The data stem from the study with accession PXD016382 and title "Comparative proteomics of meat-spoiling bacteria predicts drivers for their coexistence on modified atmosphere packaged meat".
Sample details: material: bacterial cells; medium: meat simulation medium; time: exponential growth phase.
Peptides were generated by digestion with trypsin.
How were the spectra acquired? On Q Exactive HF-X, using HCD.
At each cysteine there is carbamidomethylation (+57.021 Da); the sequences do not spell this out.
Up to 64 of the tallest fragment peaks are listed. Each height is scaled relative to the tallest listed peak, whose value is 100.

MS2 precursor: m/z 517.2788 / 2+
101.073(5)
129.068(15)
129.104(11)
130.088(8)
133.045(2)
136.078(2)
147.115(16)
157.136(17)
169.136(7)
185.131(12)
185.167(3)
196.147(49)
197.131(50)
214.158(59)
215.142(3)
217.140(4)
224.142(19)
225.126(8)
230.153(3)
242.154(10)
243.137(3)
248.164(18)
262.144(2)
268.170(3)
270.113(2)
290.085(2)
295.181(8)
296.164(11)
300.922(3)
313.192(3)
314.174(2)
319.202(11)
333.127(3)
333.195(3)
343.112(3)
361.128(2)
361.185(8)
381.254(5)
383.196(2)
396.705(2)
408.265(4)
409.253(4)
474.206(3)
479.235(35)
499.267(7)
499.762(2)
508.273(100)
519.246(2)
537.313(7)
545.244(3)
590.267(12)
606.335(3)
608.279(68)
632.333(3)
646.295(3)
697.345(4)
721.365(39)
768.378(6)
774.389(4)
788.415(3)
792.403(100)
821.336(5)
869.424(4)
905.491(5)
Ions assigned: {"147.115": "y1", "248.164": "y2", "319.202": "y3", "479.235": "y4", "608.279": "y5", "721.365": "y6", "361.185": "y6++", "792.403": "y7", "396.705": "y7++", "905.491": "y8", "242.154": "b2", "313.192": "b3", "129.104": "y1-H2O", "130.088": "y1-NH3", "230.153": "y2-H2O", "590.267": "y5-H2O", "774.389": "y7-H2O", "224.142": "b2-H2O", "225.126": "b2-NH3", "295.181": "b3-H2O", "296.164": "b3-NH3", "408.265": "b4-H2O", "409.253": "b4-NH3", "537.313": "b5-H2O", "697.345": "b6-H2O", "768.378": "b7-H2O", "869.424": "b8-H2O", "101.073": "a1", "214.158": "a2", "508.273": "parent-H2O++", "157.136": "internal-IA-CO", "185.131": "internal-IA", "215.142": "internal-LE-CO", "243.137": "internal-LE", "290.085": "internal-EC", "314.174": "internal-ALE", "333.127": "internal-CAT", "474.206": "internal-ALEC", "133.045": "imm C(cam)"}
Proposed sequence: QIALECATK (firm, 99%)
PTMs: only the fixed ones | Chemical formula: C43H76N12O15S | Calculated mass: 1032.5274 Da | Matched intensity: 77% | Cleavages seen: 8 of 8 | Neutral mass: 1032.543 Da | Stretches of unproven order: none